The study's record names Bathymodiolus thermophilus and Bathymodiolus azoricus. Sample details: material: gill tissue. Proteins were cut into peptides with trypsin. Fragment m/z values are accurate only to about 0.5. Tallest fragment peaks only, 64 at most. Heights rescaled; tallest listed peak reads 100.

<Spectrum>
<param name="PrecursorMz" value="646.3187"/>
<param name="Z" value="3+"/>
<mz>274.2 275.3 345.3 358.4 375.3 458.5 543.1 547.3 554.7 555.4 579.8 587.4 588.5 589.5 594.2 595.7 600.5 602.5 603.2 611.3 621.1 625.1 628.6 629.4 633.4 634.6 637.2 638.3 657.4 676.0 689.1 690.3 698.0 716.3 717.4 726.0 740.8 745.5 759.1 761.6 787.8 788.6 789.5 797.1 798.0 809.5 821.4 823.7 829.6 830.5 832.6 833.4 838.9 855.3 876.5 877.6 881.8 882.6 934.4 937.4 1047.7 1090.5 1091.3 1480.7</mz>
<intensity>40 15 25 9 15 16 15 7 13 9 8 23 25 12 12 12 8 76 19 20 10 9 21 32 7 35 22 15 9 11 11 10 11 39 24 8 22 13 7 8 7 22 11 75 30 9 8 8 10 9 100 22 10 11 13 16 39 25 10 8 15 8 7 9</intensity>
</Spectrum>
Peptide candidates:
#1 NNNSIFADMTLEEIAVR: 0.99
Mods: none; Calculated monoisotopic mass: 1935.9360 Da; Error: -0.9 ppm; Share of listed intensity explained: 51%; Backbone bonds with an ion: 11 of 16; Observed mass: 1935.934 Da; Order not fixed by the main ion series: N3-I5, F6-A7, M9-T10
Explained peaks: 274.2: y2; 345.3: y3; 458.5: y4; 587.4: y5; 716.3: y6; 829.6: y7; 698.0: y12++; 855.3: y15++; 761.6: b7; 876.5: b8; 554.7: b10++; 611.3: b11++; 676.0: b12++; 740.8: b13++; 797.1: b14++; 832.6: b15++; 881.8: b16++; 689.1: y12-H2O++; 745.5: y13-H2O++; 1090.5: b10-H2O; 602.5: b11-H2O++; 787.8: b14-H2O++; 823.7: b15-H2O++; 1091.3: b10-H2O isotope